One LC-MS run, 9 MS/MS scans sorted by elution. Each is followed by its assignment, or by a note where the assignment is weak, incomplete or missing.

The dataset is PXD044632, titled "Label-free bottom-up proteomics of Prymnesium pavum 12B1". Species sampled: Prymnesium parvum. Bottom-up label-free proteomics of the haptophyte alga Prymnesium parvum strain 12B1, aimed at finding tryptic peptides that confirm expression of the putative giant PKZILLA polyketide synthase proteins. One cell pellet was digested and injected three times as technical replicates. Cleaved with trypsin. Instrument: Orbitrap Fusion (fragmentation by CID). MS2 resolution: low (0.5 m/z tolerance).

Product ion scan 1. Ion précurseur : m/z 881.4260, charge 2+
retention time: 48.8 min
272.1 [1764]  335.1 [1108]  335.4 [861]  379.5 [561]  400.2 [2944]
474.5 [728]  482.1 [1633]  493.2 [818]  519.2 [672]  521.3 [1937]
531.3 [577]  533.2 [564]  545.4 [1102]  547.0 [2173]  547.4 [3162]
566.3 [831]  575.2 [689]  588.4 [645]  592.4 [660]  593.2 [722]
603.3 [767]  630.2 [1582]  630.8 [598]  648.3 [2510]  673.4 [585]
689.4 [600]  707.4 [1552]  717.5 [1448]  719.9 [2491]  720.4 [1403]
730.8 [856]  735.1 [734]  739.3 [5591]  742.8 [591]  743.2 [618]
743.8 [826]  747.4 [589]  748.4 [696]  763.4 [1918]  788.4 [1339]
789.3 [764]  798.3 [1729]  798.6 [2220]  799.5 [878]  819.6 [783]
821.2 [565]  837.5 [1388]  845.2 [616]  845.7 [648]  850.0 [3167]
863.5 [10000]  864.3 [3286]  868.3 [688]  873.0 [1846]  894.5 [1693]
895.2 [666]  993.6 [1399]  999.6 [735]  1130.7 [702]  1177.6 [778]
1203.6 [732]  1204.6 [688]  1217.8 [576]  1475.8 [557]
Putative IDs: {"SVGVDSSHVMGGGPPPGPK": "90%"}
Mods: none | Molecular formula: C75H120N22O25S | Bonds covered: 7 of 18 | Species: Prymnesium parvum
Fragment assignments:
272.1 [1764] [unassigned]  335.1 [1108] [unassigned]  335.4 [861] [unassigned]  379.5 [561] [unassigned]  400.2 [2944] [unassigned]
474.5 [728] [unassigned]  482.1 [1633] [unassigned]  493.2 [818] [unassigned]  519.2 [672] [unassigned]  521.3 [1937] [unassigned]
531.3 [577] [unassigned]  533.2 [564] [unassigned]  545.4 [1102] [b6]  547.0 [2173] [unassigned]  547.4 [3162] [unassigned]
566.3 [831] [unassigned]  575.2 [689] [y6-NH3]  588.4 [645] [unassigned]  592.4 [660] [y6]  593.2 [722] [unassigned]
603.3 [767] [unassigned]  630.2 [1582] [unassigned]  630.8 [598] [unassigned]  648.3 [2510] [unassigned]  673.4 [585] [unassigned]
689.4 [600] [y8-NH3]  707.4 [1552] [unassigned]  717.5 [1448] [unassigned]  719.9 [2491] [unassigned]  720.4 [1403] [unassigned]
730.8 [856] [unassigned]  735.1 [734] [unassigned]  739.3 [5591] [unassigned]  742.8 [591] [unassigned]  743.2 [618] [unassigned]
743.8 [826] [unassigned]  747.4 [589] [unassigned]  748.4 [696] [unassigned]  763.4 [1918] [y9]  788.4 [1339] [y17^2]
789.3 [764] [unassigned]  798.3 [1729] [unassigned]  798.6 [2220] [unassigned]  799.5 [878] [unassigned]  819.6 [783] [unassigned]
821.2 [565] [unassigned]  837.5 [1388] [unassigned]  845.2 [616] [unassigned]  845.7 [648] [unassigned]  850.0 [3167] [unassigned]
863.5 [10000] [unassigned]  864.3 [3286] [unassigned]  868.3 [688] [b9]  873.0 [1846] [unassigned]  894.5 [1693] [y10]
895.2 [666] [unassigned]  993.6 [1399] [y11]  999.6 [735] [b10]  1130.7 [702] [y12]  1177.6 [778] [unassigned]
1203.6 [732] [unassigned]  1204.6 [688] [unassigned]  1217.8 [576] [y13]  1475.8 [557] [unassigned]

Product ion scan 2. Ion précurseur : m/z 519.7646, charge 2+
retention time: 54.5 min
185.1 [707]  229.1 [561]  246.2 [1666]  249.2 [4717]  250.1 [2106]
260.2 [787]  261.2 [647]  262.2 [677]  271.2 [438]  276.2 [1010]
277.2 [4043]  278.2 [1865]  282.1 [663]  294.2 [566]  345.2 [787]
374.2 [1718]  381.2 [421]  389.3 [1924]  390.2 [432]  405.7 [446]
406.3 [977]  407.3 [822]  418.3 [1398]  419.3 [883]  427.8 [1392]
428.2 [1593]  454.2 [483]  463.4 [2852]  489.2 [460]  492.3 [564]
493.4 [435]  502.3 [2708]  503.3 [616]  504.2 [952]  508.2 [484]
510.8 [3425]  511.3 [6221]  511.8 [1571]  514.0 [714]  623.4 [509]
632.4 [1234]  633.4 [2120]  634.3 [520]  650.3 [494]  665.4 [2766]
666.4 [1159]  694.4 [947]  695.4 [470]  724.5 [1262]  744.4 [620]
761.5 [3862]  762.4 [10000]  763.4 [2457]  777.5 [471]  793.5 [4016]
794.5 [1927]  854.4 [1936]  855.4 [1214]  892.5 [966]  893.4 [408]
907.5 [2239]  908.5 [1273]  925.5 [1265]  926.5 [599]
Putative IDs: {"MNQYLLEK": "99%"}
Mods: none | Molecular formula: C46H75N11O14S | Bonds covered: 7 of 7 | Species: Prymnesium parvum
Fragment assignments:
185.1 [707] [unassigned]  229.1 [561] [b2-NH3]  246.2 [1666] [b2]  249.2 [4717] [unassigned]  250.1 [2106] [unassigned]
260.2 [787] [unassigned]  261.2 [647] [unassigned]  262.2 [677] [unassigned]  271.2 [438] [unassigned]  276.2 [1010] [y2]
277.2 [4043] [unassigned]  278.2 [1865] [unassigned]  282.1 [663] [unassigned]  294.2 [566] [unassigned]  345.2 [787] [unassigned]
374.2 [1718] [b3]  381.2 [421] [unassigned]  389.3 [1924] [y3]  390.2 [432] [y3+i]  405.7 [446] [unassigned]
406.3 [977] [unassigned]  407.3 [822] [unassigned]  418.3 [1398] [unassigned]  419.3 [883] [unassigned]  427.8 [1392] [unassigned]
428.2 [1593] [unassigned]  454.2 [483] [y7^2]  463.4 [2852] [unassigned]  489.2 [460] [unassigned]  492.3 [564] [unassigned]
493.4 [435] [unassigned]  502.3 [2708] [y4]  503.3 [616] [y4+i]  504.2 [952] [unassigned]  508.2 [484] [unassigned]
510.8 [3425] [unassigned]  511.3 [6221] [p-H2O^2]  511.8 [1571] [unassigned]  514.0 [714] [unassigned]  623.4 [509] [unassigned]
632.4 [1234] [b5-H2O]  633.4 [2120] [unassigned]  634.3 [520] [unassigned]  650.3 [494] [b5]  665.4 [2766] [y5]
666.4 [1159] [y5+i]  694.4 [947] [unassigned]  695.4 [470] [unassigned]  724.5 [1262] [unassigned]  744.4 [620] [unassigned]
761.5 [3862] [unassigned]  762.4 [10000] [unassigned]  763.4 [2457] [unassigned]  777.5 [471] [unassigned]  793.5 [4016] [y6]
794.5 [1927] [y6+i]  854.4 [1936] [unassigned]  855.4 [1214] [unassigned]  892.5 [966] [b7]  893.4 [408] [b7+i]
907.5 [2239] [y7]  908.5 [1273] [y7+i]  925.5 [1265] [unassigned]  926.5 [599] [unassigned]

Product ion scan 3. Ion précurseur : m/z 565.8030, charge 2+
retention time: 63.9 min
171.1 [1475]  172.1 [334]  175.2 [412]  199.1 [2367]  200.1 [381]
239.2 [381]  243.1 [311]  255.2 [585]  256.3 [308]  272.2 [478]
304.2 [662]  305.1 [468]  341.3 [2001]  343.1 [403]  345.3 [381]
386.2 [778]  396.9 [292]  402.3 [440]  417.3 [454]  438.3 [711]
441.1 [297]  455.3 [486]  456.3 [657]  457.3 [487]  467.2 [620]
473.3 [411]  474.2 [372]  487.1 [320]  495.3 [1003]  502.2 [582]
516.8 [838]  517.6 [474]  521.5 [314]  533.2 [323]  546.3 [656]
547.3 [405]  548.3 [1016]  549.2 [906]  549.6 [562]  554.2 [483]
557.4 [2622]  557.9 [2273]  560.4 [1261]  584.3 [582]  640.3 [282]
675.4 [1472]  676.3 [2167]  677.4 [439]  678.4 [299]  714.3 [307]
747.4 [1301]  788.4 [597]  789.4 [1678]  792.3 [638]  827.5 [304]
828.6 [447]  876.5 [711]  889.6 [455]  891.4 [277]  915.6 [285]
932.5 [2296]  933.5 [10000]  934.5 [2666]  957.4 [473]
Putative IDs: {"VVGSIEELER": "99%"}
Mods: none | Molecular formula: C48H83N13O18 | Bonds covered: 7 of 9 | Species: Prymnesium parvum
Fragment assignments:
171.1 [1475] [a2]  172.1 [334] [unassigned]  175.2 [412] [y1]  199.1 [2367] [b2]  200.1 [381] [unassigned]
239.2 [381] [unassigned]  243.1 [311] [unassigned]  255.2 [585] [unassigned]  256.3 [308] [unassigned]  272.2 [478] [unassigned]
304.2 [662] [y2]  305.1 [468] [unassigned]  341.3 [2001] [unassigned]  343.1 [403] [b4]  345.3 [381] [unassigned]
386.2 [778] [unassigned]  396.9 [292] [unassigned]  402.3 [440] [unassigned]  417.3 [454] [y3]  438.3 [711] [unassigned]
441.1 [297] [unassigned]  455.3 [486] [unassigned]  456.3 [657] [b5]  457.3 [487] [unassigned]  467.2 [620] [unassigned]
473.3 [411] [unassigned]  474.2 [372] [unassigned]  487.1 [320] [unassigned]  495.3 [1003] [unassigned]  502.2 [582] [unassigned]
516.8 [838] [unassigned]  517.6 [474] [unassigned]  521.5 [314] [unassigned]  533.2 [323] [unassigned]  546.3 [656] [y4]
547.3 [405] [unassigned]  548.3 [1016] [unassigned]  549.2 [906] [unassigned]  549.6 [562] [unassigned]  554.2 [483] [unassigned]
557.4 [2622] [unassigned]  557.9 [2273] [unassigned]  560.4 [1261] [unassigned]  584.3 [582] [unassigned]  640.3 [282] [unassigned]
675.4 [1472] [y5]  676.3 [2167] [unassigned]  677.4 [439] [unassigned]  678.4 [299] [unassigned]  714.3 [307] [b7]
747.4 [1301] [unassigned]  788.4 [597] [y6]  789.4 [1678] [unassigned]  792.3 [638] [unassigned]  827.5 [304] [b8]
828.6 [447] [unassigned]  876.5 [711] [unassigned]  889.6 [455] [unassigned]  891.4 [277] [unassigned]  915.6 [285] [y8-NH3]
932.5 [2296] [y8]  933.5 [10000] [unassigned]  934.5 [2666] [unassigned]  957.4 [473] [unassigned]

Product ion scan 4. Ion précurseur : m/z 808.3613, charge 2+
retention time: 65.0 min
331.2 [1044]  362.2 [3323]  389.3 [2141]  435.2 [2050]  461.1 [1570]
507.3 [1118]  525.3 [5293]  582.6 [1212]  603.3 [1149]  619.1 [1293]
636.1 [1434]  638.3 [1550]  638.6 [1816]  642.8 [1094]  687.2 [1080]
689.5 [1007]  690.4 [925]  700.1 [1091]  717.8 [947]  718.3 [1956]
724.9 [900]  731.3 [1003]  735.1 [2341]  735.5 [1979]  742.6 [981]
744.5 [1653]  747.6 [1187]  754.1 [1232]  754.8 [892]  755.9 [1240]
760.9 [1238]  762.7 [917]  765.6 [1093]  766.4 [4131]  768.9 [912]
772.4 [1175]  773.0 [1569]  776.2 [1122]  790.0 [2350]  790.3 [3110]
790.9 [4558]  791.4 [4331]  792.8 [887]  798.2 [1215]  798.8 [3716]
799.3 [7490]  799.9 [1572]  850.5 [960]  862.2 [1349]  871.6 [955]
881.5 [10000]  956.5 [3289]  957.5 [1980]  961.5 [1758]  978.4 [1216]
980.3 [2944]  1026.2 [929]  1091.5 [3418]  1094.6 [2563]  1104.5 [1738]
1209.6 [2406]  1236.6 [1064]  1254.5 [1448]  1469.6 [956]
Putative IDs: {"GYDADNVDGAIYNTK": "99%"}
Mods: none | Molecular formula: C69H102N18O27 | Bonds covered: 9 of 14 | Species: Prymnesium parvum
Fragment assignments:
331.2 [1044] [unassigned]  362.2 [3323] [y3]  389.3 [2141] [b4-H2O]  435.2 [2050] [unassigned]  461.1 [1570] [unassigned]
507.3 [1118] [y4-H2O]  525.3 [5293] [y4]  582.6 [1212] [unassigned]  603.3 [1149] [unassigned]  619.1 [1293] [b6-NH3]
636.1 [1434] [b6]  638.3 [1550] [unassigned]  638.6 [1816] [y5]  642.8 [1094] [unassigned]  687.2 [1080] [unassigned]
689.5 [1007] [unassigned]  690.4 [925] [unassigned]  700.1 [1091] [unassigned]  717.8 [947] [unassigned]  718.3 [1956] [b7-NH3]
724.9 [900] [unassigned]  731.3 [1003] [unassigned]  735.1 [2341] [unassigned]  735.5 [1979] [b7]  742.6 [981] [unassigned]
744.5 [1653] [unassigned]  747.6 [1187] [unassigned]  754.1 [1232] [unassigned]  754.8 [892] [unassigned]  755.9 [1240] [unassigned]
760.9 [1238] [unassigned]  762.7 [917] [unassigned]  765.6 [1093] [unassigned]  766.4 [4131] [y7]  768.9 [912] [unassigned]
772.4 [1175] [unassigned]  773.0 [1569] [unassigned]  776.2 [1122] [unassigned]  790.0 [2350] [unassigned]  790.3 [3110] [unassigned]
790.9 [4558] [unassigned]  791.4 [4331] [unassigned]  792.8 [887] [unassigned]  798.2 [1215] [unassigned]  798.8 [3716] [unassigned]
799.3 [7490] [p-H2O^2]  799.9 [1572] [unassigned]  850.5 [960] [b8]  862.2 [1349] [unassigned]  871.6 [955] [unassigned]
881.5 [10000] [y8]  956.5 [3289] [unassigned]  957.5 [1980] [unassigned]  961.5 [1758] [unassigned]  978.4 [1216] [b10]
980.3 [2944] [y9]  1026.2 [929] [unassigned]  1091.5 [3418] [b11]  1094.6 [2563] [y10]  1104.5 [1738] [unassigned]
1209.6 [2406] [y11]  1236.6 [1064] [b12-H2O]  1254.5 [1448] [b12]  1469.6 [956] [b14]

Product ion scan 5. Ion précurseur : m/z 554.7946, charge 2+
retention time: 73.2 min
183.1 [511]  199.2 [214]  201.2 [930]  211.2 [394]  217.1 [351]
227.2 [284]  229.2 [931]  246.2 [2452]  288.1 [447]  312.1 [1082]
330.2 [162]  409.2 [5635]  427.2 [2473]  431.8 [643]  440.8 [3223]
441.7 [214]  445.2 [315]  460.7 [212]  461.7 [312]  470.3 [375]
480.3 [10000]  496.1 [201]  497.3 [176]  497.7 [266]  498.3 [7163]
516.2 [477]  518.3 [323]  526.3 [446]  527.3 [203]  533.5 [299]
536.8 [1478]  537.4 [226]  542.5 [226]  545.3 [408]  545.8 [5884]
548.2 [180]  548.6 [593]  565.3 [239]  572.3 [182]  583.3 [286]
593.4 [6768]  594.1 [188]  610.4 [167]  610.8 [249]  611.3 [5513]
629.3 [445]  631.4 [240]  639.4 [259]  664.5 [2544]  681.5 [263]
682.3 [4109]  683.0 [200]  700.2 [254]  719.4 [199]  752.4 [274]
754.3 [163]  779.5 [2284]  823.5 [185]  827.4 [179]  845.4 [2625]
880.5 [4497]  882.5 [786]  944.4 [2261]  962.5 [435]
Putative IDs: {"EVTDALAYVK": "99%"}
Mods: none | Molecular formula: C50H81N11O17 | Bonds covered: 7 of 9 | Species: Prymnesium parvum
Fragment assignments:
183.1 [511] [unassigned]  199.2 [214] [unassigned]  201.2 [930] [a2]  211.2 [394] [b2-H2O]  217.1 [351] [unassigned]
227.2 [284] [unassigned]  229.2 [931] [b2 or y2-NH3]  246.2 [2452] [y2]  288.1 [447] [unassigned]  312.1 [1082] [b3-H2O]
330.2 [162] [b3]  409.2 [5635] [y3]  427.2 [2473] [b4-H2O]  431.8 [643] [unassigned]  440.8 [3223] [y8^2]
441.7 [214] [unassigned]  445.2 [315] [b4]  460.7 [212] [unassigned]  461.7 [312] [unassigned]  470.3 [375] [unassigned]
480.3 [10000] [y4]  496.1 [201] [unassigned]  497.3 [176] [unassigned]  497.7 [266] [unassigned]  498.3 [7163] [b5-H2O]
516.2 [477] [b5]  518.3 [323] [unassigned]  526.3 [446] [unassigned]  527.3 [203] [unassigned]  533.5 [299] [unassigned]
536.8 [1478] [unassigned]  537.4 [226] [unassigned]  542.5 [226] [unassigned]  545.3 [408] [unassigned]  545.8 [5884] [p-H2O^2]
548.2 [180] [unassigned]  548.6 [593] [unassigned]  565.3 [239] [unassigned]  572.3 [182] [unassigned]  583.3 [286] [unassigned]
593.4 [6768] [y5]  594.1 [188] [unassigned]  610.4 [167] [unassigned]  610.8 [249] [unassigned]  611.3 [5513] [b6-H2O]
629.3 [445] [b6]  631.4 [240] [unassigned]  639.4 [259] [unassigned]  664.5 [2544] [y6]  681.5 [263] [unassigned]
682.3 [4109] [b7-H2O]  683.0 [200] [unassigned]  700.2 [254] [b7]  719.4 [199] [unassigned]  752.4 [274] [unassigned]
754.3 [163] [unassigned]  779.5 [2284] [y7]  823.5 [185] [unassigned]  827.4 [179] [unassigned]  845.4 [2625] [b8-H2O]
880.5 [4497] [y8]  882.5 [786] [unassigned]  944.4 [2261] [b9-H2O]  962.5 [435] [unassigned]

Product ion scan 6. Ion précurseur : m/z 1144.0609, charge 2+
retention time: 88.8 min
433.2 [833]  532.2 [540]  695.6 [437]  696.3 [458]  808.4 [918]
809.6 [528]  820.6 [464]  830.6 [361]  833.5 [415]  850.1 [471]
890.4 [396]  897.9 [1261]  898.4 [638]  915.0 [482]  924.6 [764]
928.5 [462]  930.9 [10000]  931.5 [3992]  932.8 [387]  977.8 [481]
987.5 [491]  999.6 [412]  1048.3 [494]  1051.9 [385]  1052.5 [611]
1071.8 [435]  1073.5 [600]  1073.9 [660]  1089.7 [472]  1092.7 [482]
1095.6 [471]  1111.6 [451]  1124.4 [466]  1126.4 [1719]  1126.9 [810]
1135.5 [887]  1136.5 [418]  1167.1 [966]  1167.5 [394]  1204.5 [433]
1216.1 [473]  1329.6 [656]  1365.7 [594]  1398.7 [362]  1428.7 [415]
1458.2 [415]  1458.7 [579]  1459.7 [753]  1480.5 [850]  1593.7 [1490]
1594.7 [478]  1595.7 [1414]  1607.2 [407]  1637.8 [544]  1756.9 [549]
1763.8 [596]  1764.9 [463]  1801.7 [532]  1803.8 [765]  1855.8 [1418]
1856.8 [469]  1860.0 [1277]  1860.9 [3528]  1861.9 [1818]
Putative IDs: {"ANELPPAHELYEDIYVGQTK": "99%"}
Mods: none | Molecular formula: C103H155N25O34 | Bonds covered: 7 of 19 | Species: Prymnesium parvum
Fragment assignments:
433.2 [833] [y4]  532.2 [540] [y5]  695.6 [437] [unassigned]  696.3 [458] [unassigned]  808.4 [918] [y7]
809.6 [528] [unassigned]  820.6 [464] [unassigned]  830.6 [361] [b8]  833.5 [415] [y14^2]  850.1 [471] [unassigned]
890.4 [396] [unassigned]  897.9 [1261] [unassigned]  898.4 [638] [unassigned]  915.0 [482] [unassigned]  924.6 [764] [unassigned]
928.5 [462] [unassigned]  930.9 [10000] [y16^2]  931.5 [3992] [a9]  932.8 [387] [unassigned]  977.8 [481] [unassigned]
987.5 [491] [unassigned]  999.6 [412] [unassigned]  1048.3 [494] [unassigned]  1051.9 [385] [unassigned]  1052.5 [611] [y9]
1071.8 [435] [unassigned]  1073.5 [600] [unassigned]  1073.9 [660] [unassigned]  1089.7 [472] [unassigned]  1092.7 [482] [unassigned]
1095.6 [471] [unassigned]  1111.6 [451] [unassigned]  1124.4 [466] [unassigned]  1126.4 [1719] [unassigned]  1126.9 [810] [unassigned]
1135.5 [887] [unassigned]  1136.5 [418] [unassigned]  1167.1 [966] [unassigned]  1167.5 [394] [unassigned]  1204.5 [433] [unassigned]
1216.1 [473] [unassigned]  1329.6 [656] [unassigned]  1365.7 [594] [unassigned]  1398.7 [362] [unassigned]  1428.7 [415] [unassigned]
1458.2 [415] [unassigned]  1458.7 [579] [unassigned]  1459.7 [753] [unassigned]  1480.5 [850] [unassigned]  1593.7 [1490] [unassigned]
1594.7 [478] [unassigned]  1595.7 [1414] [unassigned]  1607.2 [407] [unassigned]  1637.8 [544] [unassigned]  1756.9 [549] [unassigned]
1763.8 [596] [unassigned]  1764.9 [463] [unassigned]  1801.7 [532] [unassigned]  1803.8 [765] [unassigned]  1855.8 [1418] [unassigned]
1856.8 [469] [unassigned]  1860.0 [1277] [y16]  1860.9 [3528] [unassigned]  1861.9 [1818] [unassigned]

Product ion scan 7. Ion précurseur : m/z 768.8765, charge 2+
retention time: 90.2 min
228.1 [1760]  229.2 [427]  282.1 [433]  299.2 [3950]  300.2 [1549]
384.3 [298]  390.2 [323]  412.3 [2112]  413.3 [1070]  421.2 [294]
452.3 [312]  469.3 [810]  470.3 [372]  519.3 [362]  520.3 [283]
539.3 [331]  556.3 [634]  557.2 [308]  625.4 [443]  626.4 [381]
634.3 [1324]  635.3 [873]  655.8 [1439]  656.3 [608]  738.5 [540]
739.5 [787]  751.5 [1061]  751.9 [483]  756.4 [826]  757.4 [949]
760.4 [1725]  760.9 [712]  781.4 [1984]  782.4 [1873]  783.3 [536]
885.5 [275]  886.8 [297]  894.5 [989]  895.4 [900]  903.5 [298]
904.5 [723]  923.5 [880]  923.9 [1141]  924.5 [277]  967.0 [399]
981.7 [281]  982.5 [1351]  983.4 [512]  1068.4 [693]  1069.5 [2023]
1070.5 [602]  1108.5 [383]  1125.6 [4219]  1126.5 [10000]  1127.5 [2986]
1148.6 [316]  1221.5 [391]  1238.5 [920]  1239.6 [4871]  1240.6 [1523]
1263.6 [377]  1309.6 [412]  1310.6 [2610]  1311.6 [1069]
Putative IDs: {"NLAIGSSLFDEDGAK": "99%"}
Mods: none | Molecular formula: C66H105N17O25 | Bonds covered: 10 of 14 | Species: Prymnesium parvum
Fragment assignments:
228.1 [1760] [b2]  229.2 [427] [unassigned]  282.1 [433] [b3-NH3]  299.2 [3950] [b3]  300.2 [1549] [unassigned]
384.3 [298] [a4]  390.2 [323] [y4]  412.3 [2112] [b4]  413.3 [1070] [unassigned]  421.2 [294] [unassigned]
452.3 [312] [b5-NH3]  469.3 [810] [b5]  470.3 [372] [unassigned]  519.3 [362] [y5]  520.3 [283] [unassigned]
539.3 [331] [b6-NH3]  556.3 [634] [b6]  557.2 [308] [b6+i]  625.4 [443] [b7-H2O]  626.4 [381] [unassigned]
634.3 [1324] [y6]  635.3 [873] [unassigned]  655.8 [1439] [unassigned]  656.3 [608] [unassigned]  738.5 [540] [b8-H2O]
739.5 [787] [b8-NH3]  751.5 [1061] [unassigned]  751.9 [483] [unassigned]  756.4 [826] [b8]  757.4 [949] [unassigned]
760.4 [1725] [unassigned]  760.9 [712] [unassigned]  781.4 [1984] [y7]  782.4 [1873] [unassigned]  783.3 [536] [unassigned]
885.5 [275] [b9-H2O]  886.8 [297] [unassigned]  894.5 [989] [y8]  895.4 [900] [unassigned]  903.5 [298] [b9]
904.5 [723] [unassigned]  923.5 [880] [unassigned]  923.9 [1141] [unassigned]  924.5 [277] [unassigned]  967.0 [399] [unassigned]
981.7 [281] [unassigned]  982.5 [1351] [unassigned]  983.4 [512] [unassigned]  1068.4 [693] [y10]  1069.5 [2023] [unassigned]
1070.5 [602] [unassigned]  1108.5 [383] [y11-NH3]  1125.6 [4219] [y11]  1126.5 [10000] [unassigned]  1127.5 [2986] [unassigned]
1148.6 [316] [unassigned]  1221.5 [391] [y12-NH3]  1238.5 [920] [y12]  1239.6 [4871] [unassigned]  1240.6 [1523] [unassigned]
1263.6 [377] [unassigned]  1309.6 [412] [y13]  1310.6 [2610] [unassigned]  1311.6 [1069] [unassigned]

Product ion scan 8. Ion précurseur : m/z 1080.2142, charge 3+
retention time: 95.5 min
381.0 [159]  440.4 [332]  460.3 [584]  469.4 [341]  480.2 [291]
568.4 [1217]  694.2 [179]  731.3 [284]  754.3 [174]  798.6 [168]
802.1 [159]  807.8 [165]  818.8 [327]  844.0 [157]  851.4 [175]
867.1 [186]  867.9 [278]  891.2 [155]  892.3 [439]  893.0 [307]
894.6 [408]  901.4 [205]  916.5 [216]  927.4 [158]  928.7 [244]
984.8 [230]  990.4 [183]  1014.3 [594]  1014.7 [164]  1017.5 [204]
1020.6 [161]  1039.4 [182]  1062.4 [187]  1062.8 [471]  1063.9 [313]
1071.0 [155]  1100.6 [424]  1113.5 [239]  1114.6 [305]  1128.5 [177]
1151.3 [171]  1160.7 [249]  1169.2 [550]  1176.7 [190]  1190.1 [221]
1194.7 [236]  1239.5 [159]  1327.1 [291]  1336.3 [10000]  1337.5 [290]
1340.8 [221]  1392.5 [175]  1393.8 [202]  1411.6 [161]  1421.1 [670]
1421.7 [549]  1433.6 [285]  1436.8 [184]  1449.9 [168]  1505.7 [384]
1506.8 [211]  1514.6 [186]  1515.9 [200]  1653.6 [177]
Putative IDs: {"VVAQGLPADSTPLSAVM[Oxidation]TPRPDTMLPTDSVR": "55%", "VVAQGLPADSTPLSAVMTPRPDTM[Oxidation]LPTDSVR": "30%"}
The site of the modification is ambiguous.
Species: Prymnesium parvum
Fragment assignments (top candidate):
381.0 [159] [unassigned]  440.4 [332] [unassigned]  460.3 [584] [unassigned]  469.4 [341] [unassigned]  480.2 [291] [unassigned]
568.4 [1217] [b6]  694.2 [179] [unassigned]  731.3 [284] [unassigned]  754.3 [174] [unassigned]  798.6 [168] [unassigned]
802.1 [159] [unassigned]  807.8 [165] [unassigned]  818.8 [327] [unassigned]  844.0 [157] [unassigned]  851.4 [175] [unassigned]
867.1 [186] [unassigned]  867.9 [278] [unassigned]  891.2 [155] [unassigned]  892.3 [439] [unassigned]  893.0 [307] [unassigned]
894.6 [408] [unassigned]  901.4 [205] [y8-NH3]  916.5 [216] [y16^2]  927.4 [158] [unassigned]  928.7 [244] [unassigned]
984.8 [230] [unassigned]  990.4 [183] [unassigned]  1014.3 [594] [y29^3]  1014.7 [164] [unassigned]  1017.5 [204] [unassigned]
1020.6 [161] [unassigned]  1039.4 [182] [unassigned]  1062.4 [187] [unassigned]  1062.8 [471] [unassigned]  1063.9 [313] [unassigned]
1071.0 [155] [unassigned]  1100.6 [424] [y20^2]  1113.5 [239] [unassigned]  1114.6 [305] [unassigned]  1128.5 [177] [unassigned]
1151.3 [171] [unassigned]  1160.7 [249] [unassigned]  1169.2 [550] [unassigned]  1176.7 [190] [unassigned]  1190.1 [221] [unassigned]
1194.7 [236] [y22^2]  1239.5 [159] [unassigned]  1327.1 [291] [unassigned]  1336.3 [10000] [y25^2]  1337.5 [290] [unassigned]
1340.8 [221] [unassigned]  1392.5 [175] [unassigned]  1393.8 [202] [unassigned]  1411.6 [161] [unassigned]  1421.1 [670] [y27^2]
1421.7 [549] [unassigned]  1433.6 [285] [unassigned]  1436.8 [184] [unassigned]  1449.9 [168] [unassigned]  1505.7 [384] [unassigned]
1506.8 [211] [unassigned]  1514.6 [186] [unassigned]  1515.9 [200] [unassigned]  1653.6 [177] [unassigned]

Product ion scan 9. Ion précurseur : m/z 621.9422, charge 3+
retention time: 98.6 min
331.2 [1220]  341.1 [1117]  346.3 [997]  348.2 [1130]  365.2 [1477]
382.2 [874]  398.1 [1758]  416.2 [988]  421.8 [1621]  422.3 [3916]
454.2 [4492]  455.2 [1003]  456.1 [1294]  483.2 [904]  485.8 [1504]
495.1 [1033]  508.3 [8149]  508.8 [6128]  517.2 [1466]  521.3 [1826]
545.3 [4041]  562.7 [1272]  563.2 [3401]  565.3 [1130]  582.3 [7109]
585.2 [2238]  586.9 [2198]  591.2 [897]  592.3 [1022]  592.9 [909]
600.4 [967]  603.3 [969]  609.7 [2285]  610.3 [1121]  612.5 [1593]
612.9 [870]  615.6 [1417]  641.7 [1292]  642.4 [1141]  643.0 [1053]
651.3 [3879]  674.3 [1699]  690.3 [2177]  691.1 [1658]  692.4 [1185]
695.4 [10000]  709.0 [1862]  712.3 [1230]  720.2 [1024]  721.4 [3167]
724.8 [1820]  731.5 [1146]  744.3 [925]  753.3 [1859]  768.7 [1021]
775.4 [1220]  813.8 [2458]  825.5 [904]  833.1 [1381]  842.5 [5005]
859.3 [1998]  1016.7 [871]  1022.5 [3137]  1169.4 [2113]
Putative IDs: {"ETQGFESDQFLQC[Carbamidomethyl]FK": "99%"}
Mods: carbamidomethylation on C13 | Molecular formula: C82H118N20O28S | Bonds covered: 10 of 14 | Species: Prymnesium parvum
Fragment assignments:
331.2 [1220] [a3]  341.1 [1117] [unassigned]  346.3 [997] [unassigned]  348.2 [1130] [y5^2]  365.2 [1477] [unassigned]
382.2 [874] [unassigned]  398.1 [1758] [unassigned]  416.2 [988] [b4]  421.8 [1621] [y6^2]  422.3 [3916] [unassigned]
454.2 [4492] [y3]  455.2 [1003] [y3+i]  456.1 [1294] [unassigned]  483.2 [904] [unassigned]  485.8 [1504] [y7^2]
495.1 [1033] [unassigned]  508.3 [8149] [unassigned]  508.8 [6128] [unassigned]  517.2 [1466] [unassigned]  521.3 [1826] [unassigned]
545.3 [4041] [b5-H2O]  562.7 [1272] [unassigned]  563.2 [3401] [b5]  565.3 [1130] [y4-NH3]  582.3 [7109] [y4]
585.2 [2238] [b10^2]  586.9 [2198] [y9^2]  591.2 [897] [unassigned]  592.3 [1022] [unassigned]  592.9 [909] [unassigned]
600.4 [967] [unassigned]  603.3 [969] [unassigned]  609.7 [2285] [unassigned]  610.3 [1121] [unassigned]  612.5 [1593] [unassigned]
612.9 [870] [unassigned]  615.6 [1417] [unassigned]  641.7 [1292] [b11^2]  642.4 [1141] [unassigned]  643.0 [1053] [unassigned]
651.3 [3879] [y10^2]  674.3 [1699] [b6-H2O]  690.3 [2177] [unassigned]  691.1 [1658] [unassigned]  692.4 [1185] [b6]
695.4 [10000] [y5]  709.0 [1862] [unassigned]  712.3 [1230] [unassigned]  720.2 [1024] [unassigned]  721.4 [3167] [unassigned]
724.8 [1820] [y11^2]  731.5 [1146] [unassigned]  744.3 [925] [unassigned]  753.3 [1859] [y12^2]  768.7 [1021] [unassigned]
775.4 [1220] [unassigned]  813.8 [2458] [unassigned]  825.5 [904] [unassigned]  833.1 [1381] [unassigned]  842.5 [5005] [y6]
859.3 [1998] [b14^2]  1016.7 [871] [unassigned]  1022.5 [3137] [b9]  1169.4 [2113] [b10]